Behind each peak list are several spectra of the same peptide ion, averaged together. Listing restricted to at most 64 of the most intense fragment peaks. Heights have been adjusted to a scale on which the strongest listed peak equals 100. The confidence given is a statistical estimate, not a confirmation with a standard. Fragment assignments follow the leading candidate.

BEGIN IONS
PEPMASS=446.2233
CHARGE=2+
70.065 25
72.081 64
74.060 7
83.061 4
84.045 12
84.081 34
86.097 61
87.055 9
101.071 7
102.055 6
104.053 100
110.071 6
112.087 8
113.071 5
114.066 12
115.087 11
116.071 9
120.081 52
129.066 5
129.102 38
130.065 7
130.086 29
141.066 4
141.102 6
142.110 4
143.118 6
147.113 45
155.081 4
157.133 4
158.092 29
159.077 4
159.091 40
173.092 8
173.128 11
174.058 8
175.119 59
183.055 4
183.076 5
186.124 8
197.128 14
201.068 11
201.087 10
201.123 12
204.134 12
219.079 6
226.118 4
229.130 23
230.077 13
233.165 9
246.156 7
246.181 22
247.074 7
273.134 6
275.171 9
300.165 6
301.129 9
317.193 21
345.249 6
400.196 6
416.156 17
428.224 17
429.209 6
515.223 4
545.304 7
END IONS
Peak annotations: 147.113 is y1 +K, 246.181 is y2 +V, 345.249 is y3 +V, 247.074 is b2 +MD, 129.102 is y1-H2O, 130.086 is y1-NH3, 219.079 is a2, 400.196 is internal NWV, 416.156 is internal DNW, 515.223 is internal DNWV, 72.081 is immonium V, 84.081 is immonium K-NH3, 87.055 is immonium N, 104.053 is immonium M, 159.091 is immonium W
Rank 1: MDNWVVK
Estimated confidence: 98%
Also possible: none found
Chemical formula: C40H62N10O11S; Cleavages seen: 4 of 6; Order not fixed by the main ion series: M1-D2, N3-W4

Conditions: Organism: Escherichia coli. The experiment used HCD for fragmentation.